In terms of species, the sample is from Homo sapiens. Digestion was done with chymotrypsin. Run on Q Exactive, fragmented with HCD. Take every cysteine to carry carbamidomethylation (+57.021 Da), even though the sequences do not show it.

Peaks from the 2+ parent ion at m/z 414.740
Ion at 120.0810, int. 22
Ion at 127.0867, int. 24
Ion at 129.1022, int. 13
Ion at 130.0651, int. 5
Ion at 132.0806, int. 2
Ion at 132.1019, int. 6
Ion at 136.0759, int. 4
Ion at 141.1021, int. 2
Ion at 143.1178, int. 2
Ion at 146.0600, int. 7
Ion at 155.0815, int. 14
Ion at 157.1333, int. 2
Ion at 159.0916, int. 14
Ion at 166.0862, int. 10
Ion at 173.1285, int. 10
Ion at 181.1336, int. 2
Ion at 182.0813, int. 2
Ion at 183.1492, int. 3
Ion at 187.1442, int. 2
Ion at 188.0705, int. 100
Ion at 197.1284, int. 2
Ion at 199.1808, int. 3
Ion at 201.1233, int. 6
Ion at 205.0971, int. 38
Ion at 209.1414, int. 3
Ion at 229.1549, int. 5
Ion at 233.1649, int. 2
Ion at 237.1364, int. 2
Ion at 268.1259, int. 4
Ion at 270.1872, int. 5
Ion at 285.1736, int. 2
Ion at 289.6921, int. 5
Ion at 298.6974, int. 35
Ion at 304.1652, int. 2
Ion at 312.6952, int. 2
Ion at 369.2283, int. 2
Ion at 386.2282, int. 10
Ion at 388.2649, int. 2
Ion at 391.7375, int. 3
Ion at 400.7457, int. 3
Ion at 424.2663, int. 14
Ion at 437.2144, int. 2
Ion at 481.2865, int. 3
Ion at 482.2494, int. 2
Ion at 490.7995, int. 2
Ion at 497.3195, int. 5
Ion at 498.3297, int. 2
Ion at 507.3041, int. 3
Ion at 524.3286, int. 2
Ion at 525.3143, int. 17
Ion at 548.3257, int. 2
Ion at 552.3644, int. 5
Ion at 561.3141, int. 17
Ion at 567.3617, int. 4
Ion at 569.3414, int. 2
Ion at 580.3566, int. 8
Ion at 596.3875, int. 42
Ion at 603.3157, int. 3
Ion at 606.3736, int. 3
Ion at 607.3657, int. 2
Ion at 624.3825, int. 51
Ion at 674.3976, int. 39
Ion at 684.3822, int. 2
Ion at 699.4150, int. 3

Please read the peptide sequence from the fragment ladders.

Neutral mass 827.465 Da (precursor m/z 414.740, 2+).

y fragments, read from the C-terminus, starting with one water and one proton (19.018):
y1 205.0971: +186.0793 = W
y2 304.1652: +99.0681 = V
y4 561.3141: +257.1489 = a gap consistent with E + K, or R + T
y5 674.3976: +113.0835 = L/I
From the final y ion to the full peptide (MH+): 154.08 = a gap consistent with G + P

b-ion ladder, read starting at the N-terminus, from a single proton (1.007):
b2 155.0815: +154.0742 = a gap consistent with G + P
b4 424.2663: +269.1848 = a gap consistent with L/I + R
b5 525.3143: +101.0480 = T
b6 624.3825: +99.0682 = V
Subtracting water and the last b ion from MH+: 186.08 = W

The complement of y 561.3141 lies 156.10 from b 424.2663: R

These singly charged ions give only part of the sequence: (154.0742 Da)LRTVW. L = Leu or Ile.

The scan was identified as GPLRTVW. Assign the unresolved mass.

GP accounts for the 154.0742 gap (calc. 154.074).
The peptide's calculated mass is 827.465 Da.

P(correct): 0.99
Assigned peaks: 205.0971 = y1, 304.1652 = y2, 561.3141 = y4, 674.3976 = y5, 386.2282 = y6++, 155.0815 = b2, 424.2663 = b4, 525.3143 = b5, 624.3825 = b6, 312.6952 = b6++, 507.3041 = b5-H2O, 606.3736 = b6-H2O, 127.0867 = a2, 497.3195 = a5, 596.3875 = a6, 173.1285 = int TV-CO, 201.1233 = int TV, 567.3617 = int PLRTV, 159.0916 = immonium W